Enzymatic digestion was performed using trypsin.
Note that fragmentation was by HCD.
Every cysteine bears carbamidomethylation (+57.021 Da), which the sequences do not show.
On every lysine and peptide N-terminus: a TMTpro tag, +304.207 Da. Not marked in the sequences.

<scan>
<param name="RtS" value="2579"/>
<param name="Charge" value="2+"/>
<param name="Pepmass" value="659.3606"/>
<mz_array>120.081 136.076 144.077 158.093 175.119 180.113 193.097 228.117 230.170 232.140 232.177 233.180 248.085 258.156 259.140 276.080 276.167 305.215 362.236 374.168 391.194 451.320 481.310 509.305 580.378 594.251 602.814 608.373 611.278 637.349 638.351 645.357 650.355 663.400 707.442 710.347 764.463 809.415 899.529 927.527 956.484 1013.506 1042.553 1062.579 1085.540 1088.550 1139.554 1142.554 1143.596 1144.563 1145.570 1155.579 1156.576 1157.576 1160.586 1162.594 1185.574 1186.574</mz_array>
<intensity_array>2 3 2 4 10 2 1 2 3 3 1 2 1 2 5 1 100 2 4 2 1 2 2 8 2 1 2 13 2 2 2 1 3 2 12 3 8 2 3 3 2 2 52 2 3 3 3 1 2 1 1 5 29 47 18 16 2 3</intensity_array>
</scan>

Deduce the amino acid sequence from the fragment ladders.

The neutral mass is 1316.707 Da for the 2+ precursor at m/z 659.3606.

Take water plus a proton (19.018) as the start and read the y series from the C-terminus:
y1 175.119: +156.101 = R
y2 276.167: +101.048 = T
y3 391.194: +115.027 = D
y5 611.278: +220.084 = a gap consistent with G + Y
y6 710.347: +99.069 = V
y7 809.415: +99.068 = V
y8 956.484: +147.069 = F
MH+ exceeds the last y ion by 361.23, corresponding to G with the terminal +304.21

b ladder, starting at 1.007 for a proton, read from the N-terminus:
b1 362.236: +361.229 = G with the terminal +304.21
b2 509.305: +147.069 = F
b3 608.373: +99.068 = V
b4 707.442: +99.069 = V
b5 764.463: +57.021 = G
b6 927.527: +163.064 = Y
b7 1042.553: +115.026 = D
b8 1143.596: +101.043 = T
From the last b ion to the whole peptide (MH+, less water): 156.11 = R

The peptide assignment is GFVVGYDTR, for which the calculated mass is 1316.705 Da.

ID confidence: near certain
Annotation:
y2	276.167
b7	1042.553
b3	608.373
b4	707.442
y1	175.119
b2	509.305
b5	764.463
y2-NH3	259.140
b1	362.236
y1-NH3	158.093
Y immonium	136.076
precursor-H2O++	650.355
b6	927.527
y6	710.347
a6	899.529
y5	611.278
y8	956.484
y7	809.415
a2	481.310
whole tag	305.215
F immonium	120.081
a3	580.378
b8	1143.596
y3-NH3	374.168
y2-H2O	258.156
y5-NH3	594.251
y3	391.194